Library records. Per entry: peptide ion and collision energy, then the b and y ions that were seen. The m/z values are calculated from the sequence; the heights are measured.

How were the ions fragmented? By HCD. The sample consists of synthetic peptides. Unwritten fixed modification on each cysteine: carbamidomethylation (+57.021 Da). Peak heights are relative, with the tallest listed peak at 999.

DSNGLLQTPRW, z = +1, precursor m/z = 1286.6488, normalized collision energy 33
374.131;160 "b4"
458.251;300 "y3"
487.215;160 "b5"
559.299;80 "y4"
600.299;110 "b6"
687.357;50 "y5"
728.357;50 "b7"
800.441;40 "y6"
829.405;80 "b8"
970.547;40 "y8"
1082.559;100 "b10"
1084.590;20 "y9"
1171.622;999 "y10"

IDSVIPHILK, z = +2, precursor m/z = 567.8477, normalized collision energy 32
147.113;60 "y1"
229.118;340 "b2"
260.197;50 "y2"
316.150;170 "b3"
360.742;20 "y6++"
373.281;80 "y3"
415.219;110 "b4"
453.792;20 "y8++"
510.340;90 "y4"
607.393;999 "y5"
720.477;300 "y6"
762.414;60 "b7"
819.545;90 "y7"
875.499;40 "b8"
906.577;340 "y8"
1021.604;290 "y9"

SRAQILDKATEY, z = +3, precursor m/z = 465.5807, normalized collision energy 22
182.081;719 "y1"
222.122;40 "b4++"
244.140;20 "b2"
278.664;60 "b5++"
311.124;10 "y2"
315.178;20 "b3"
335.206;70 "b6++"
420.211;80 "y7++"
443.236;480 "b4"
483.209;10 "y4"
492.285;60 "b9++"
542.809;150 "b10++"
556.320;749 "b5"
607.330;999 "b11++"
611.304;40 "y5"
669.404;170 "b6"
726.330;569 "y6"
784.431;130 "b7"
839.415;240 "y7"
912.526;10 "b8"
952.499;20 "y8"

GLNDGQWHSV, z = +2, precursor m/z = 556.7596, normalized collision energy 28
118.086;30 "y1"
171.113;519 "b2"
205.118;120 "y2"
285.156;150 "b3"
342.177;390 "y3"
400.183;110 "b4"
414.685;20 "y7++"
457.204;10 "b5"
471.707;220 "y8++"
528.257;430 "y4"
585.263;20 "b6"
656.315;110 "y5"
713.337;719 "y6"
828.363;579 "y7"
942.406;999 "y8"

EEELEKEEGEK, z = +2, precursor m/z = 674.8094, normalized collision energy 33
147.113;609 "y1"
259.092;649 "b2"
276.155;80 "y2"
333.177;549 "y3"
360.182;30 "y6++"
388.135;509 "b3"
424.703;40 "y7++"
444.203;160 "b7++"
462.219;420 "y4"
481.245;280 "y8++"
501.219;80 "b4"
545.767;529 "y9++"
591.262;599 "y5"
610.288;370 "y10++"
630.262;50 "b5"
719.357;909 "y6"
758.357;70 "b6"
848.400;999 "y7"
887.399;70 "b7"
961.484;699 "y8"
1016.442;80 "b8"
1073.463;90 "b9"
1090.526;509 "y9"
1202.506;90 "b10"
1219.569;40 "y10"

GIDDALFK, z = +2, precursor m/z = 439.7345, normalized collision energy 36
147.113;350 "y1"
171.113;190 "b2"
286.140;20 "b3"
294.181;999 "y2"
407.265;170 "y3"
478.302;220 "y4"
593.329;120 "y5"
708.356;390 "y6"